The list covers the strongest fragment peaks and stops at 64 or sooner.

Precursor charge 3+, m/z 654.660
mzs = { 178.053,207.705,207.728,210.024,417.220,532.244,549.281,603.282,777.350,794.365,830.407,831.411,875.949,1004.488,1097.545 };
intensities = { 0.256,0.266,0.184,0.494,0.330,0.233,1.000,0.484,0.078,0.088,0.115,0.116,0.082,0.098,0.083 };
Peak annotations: 417.220 [y4]; 532.244 [y5]; 603.282 [y6]; 794.365 [b7]; 830.407 [y8]; 831.411 [y8+i]
Proposed sequence: KTGQEYSPLQNLADGQGR
Confidence: fairly high
Elemental formula: C82H132N26O30; Theoretical neutral mass: 1960.9603 Da; Intensity explained: 35%; Cleavages seen: 5 of 17; From protein: Alpha-ketoglutarate decarboxylase (kgd, A0A9R0P5B5); Order taken from the database: K1-S7, P8-Q10, N11-L12, G15-R18

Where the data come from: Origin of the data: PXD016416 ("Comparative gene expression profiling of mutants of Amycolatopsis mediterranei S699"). The specimen is from Amycolatopsis mediterranei S699. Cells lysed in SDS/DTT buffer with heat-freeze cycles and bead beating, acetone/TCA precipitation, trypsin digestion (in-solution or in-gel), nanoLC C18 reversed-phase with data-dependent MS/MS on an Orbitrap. Sample conditions: material: cells. Proteolytic enzyme: trypsin. MS/MS acquired on Q Exactive.